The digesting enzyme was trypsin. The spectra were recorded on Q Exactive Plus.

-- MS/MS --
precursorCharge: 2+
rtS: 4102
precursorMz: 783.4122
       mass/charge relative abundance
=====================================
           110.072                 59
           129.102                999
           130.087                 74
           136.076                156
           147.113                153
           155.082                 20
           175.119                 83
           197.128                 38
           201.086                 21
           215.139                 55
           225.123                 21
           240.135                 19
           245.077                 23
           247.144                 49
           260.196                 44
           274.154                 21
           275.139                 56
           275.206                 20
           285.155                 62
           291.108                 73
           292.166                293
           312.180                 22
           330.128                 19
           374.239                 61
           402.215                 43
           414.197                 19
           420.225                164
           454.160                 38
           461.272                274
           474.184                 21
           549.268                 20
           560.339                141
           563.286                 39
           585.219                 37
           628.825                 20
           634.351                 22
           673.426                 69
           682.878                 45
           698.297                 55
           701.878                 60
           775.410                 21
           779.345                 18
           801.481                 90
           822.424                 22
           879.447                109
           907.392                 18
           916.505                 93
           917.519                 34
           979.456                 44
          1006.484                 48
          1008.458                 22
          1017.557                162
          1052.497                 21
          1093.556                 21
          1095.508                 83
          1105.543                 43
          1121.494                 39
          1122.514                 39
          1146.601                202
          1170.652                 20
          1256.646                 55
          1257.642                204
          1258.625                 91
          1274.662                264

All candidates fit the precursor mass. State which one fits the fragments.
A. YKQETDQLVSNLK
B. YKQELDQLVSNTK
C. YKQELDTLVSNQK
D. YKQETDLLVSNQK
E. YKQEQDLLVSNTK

Answer: A, YKQETDQLVSNLK.

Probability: 0.99
Fragment assignments: y1-H2O at 129.102, b2 at 292.166, y4 at 461.272, y11 at 1274.662, y11-NH3 at 1257.642, y10 at 1146.601, b3 at 420.225, y9 at 1017.557, imm. Y at 136.076, y1 at 147.113, y5 at 560.339, y8 at 916.505, y7 at 801.481, y1-NH3 at 130.087, y6 at 673.426, y3 at 374.239, y12^2+ at 701.878, b2-NH3 at 275.139, y11-H2O at 1256.646, b8 at 1006.484, y2 at 260.196, b9 at 1105.543, b3-H2O at 402.215, b2-H2O at 274.154, internal QETD at 474.184, y11-H2O^2+ at 628.825, b4 at 549.268